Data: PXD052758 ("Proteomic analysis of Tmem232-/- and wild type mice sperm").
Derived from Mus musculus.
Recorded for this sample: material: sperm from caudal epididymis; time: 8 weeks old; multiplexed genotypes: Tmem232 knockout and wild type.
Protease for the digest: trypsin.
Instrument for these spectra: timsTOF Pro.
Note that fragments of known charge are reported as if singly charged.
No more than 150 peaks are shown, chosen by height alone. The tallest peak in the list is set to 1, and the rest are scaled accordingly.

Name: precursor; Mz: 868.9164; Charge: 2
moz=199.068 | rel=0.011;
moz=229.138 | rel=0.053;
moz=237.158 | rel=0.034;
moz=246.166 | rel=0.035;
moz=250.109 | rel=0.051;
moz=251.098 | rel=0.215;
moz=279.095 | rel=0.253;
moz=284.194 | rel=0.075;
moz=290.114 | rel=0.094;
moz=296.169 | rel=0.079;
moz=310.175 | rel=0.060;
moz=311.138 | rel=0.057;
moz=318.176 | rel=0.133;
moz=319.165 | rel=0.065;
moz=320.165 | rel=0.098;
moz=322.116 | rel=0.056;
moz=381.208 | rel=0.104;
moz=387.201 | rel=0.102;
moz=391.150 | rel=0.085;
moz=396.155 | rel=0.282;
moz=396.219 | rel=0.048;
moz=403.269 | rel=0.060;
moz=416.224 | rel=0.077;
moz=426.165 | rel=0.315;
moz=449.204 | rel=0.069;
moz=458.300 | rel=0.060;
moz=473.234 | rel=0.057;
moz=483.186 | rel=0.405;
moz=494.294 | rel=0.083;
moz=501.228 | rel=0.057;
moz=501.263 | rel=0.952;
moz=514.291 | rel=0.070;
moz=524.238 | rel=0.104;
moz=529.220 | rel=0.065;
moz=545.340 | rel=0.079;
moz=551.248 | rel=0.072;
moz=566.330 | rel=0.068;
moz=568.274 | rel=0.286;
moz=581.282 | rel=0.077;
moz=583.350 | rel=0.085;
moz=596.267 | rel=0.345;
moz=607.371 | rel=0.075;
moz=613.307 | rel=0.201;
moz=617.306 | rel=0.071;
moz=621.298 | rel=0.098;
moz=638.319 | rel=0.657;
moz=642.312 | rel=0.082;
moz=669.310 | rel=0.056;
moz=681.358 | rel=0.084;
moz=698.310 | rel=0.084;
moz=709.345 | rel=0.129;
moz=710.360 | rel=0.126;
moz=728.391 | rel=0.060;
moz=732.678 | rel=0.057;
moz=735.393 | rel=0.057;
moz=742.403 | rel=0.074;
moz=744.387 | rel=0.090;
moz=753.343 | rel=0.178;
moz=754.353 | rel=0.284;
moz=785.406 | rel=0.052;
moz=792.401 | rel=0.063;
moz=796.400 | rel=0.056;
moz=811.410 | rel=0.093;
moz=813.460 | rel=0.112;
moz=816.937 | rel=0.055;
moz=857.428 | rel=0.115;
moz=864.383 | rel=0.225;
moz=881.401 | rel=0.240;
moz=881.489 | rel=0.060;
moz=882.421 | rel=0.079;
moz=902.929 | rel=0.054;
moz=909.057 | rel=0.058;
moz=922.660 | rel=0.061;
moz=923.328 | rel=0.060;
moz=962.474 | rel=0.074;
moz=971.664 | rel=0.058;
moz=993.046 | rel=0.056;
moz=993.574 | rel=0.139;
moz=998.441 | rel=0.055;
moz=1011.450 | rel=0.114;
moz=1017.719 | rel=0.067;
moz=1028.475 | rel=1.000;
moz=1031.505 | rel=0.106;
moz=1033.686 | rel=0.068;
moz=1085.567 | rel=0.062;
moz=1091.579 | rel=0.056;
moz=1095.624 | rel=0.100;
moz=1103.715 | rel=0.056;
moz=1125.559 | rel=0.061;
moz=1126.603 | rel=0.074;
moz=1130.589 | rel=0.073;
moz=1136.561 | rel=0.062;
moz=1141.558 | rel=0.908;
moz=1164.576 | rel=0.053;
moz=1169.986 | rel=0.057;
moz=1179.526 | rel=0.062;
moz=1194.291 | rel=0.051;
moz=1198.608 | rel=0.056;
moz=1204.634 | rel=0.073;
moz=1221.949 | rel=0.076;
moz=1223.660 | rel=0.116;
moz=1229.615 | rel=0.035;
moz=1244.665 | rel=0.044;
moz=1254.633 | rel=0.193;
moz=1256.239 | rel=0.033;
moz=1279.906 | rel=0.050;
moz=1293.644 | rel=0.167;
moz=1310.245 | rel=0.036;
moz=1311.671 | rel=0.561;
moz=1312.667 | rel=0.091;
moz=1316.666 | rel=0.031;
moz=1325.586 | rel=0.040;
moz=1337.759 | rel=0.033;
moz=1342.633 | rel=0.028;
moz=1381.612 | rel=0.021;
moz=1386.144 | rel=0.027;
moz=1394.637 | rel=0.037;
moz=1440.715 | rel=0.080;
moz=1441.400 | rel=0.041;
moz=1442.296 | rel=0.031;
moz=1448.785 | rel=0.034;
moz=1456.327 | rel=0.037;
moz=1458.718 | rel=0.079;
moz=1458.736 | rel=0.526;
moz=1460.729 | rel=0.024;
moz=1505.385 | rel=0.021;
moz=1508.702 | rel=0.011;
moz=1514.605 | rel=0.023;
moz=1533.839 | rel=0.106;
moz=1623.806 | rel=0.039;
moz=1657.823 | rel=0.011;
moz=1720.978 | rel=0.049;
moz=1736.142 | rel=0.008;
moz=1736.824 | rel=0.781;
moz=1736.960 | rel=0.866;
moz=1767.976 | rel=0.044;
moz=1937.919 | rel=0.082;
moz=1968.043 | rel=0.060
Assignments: [(501.263, "y4"), (638.319, "y5"), (753.343, "y6"), (881.401, "y7"), (1028.475, "y8"), (1141.558, "y9"), (1254.633, "y10"), (1311.671, "y11"), (1458.736, "y12"), (811.410, "y13++"), (279.095, "b2"), (426.165, "b3"), (483.186, "b4"), (596.267, "b5"), (709.345, "b6"), (621.298, "y5-NH3"), (864.383, "y7-NH3"), (1011.450, "y8-NH3"), (1293.644, "y11-H2O"), (1440.715, "y12-H2O"), (251.098, "a2"), (568.274, "a5"), (681.358, "a6"), (1736.824, "prec"), (284.194, "internal GLL"), (311.138, "internal YF"), (318.176, "internal FGL"), (1312.667, "y11 M+1")]
Assignment: DYFGLLFQDHPEQK
Estimated confidence: firm
Other contenders: -
Molecular formula: C81H113N19O24; Precursor error: -1.3 ppm; Matched intensity: 53%; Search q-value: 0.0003; Observed mass: 1735.818 Da; Order not shown by the fragments: P11-K14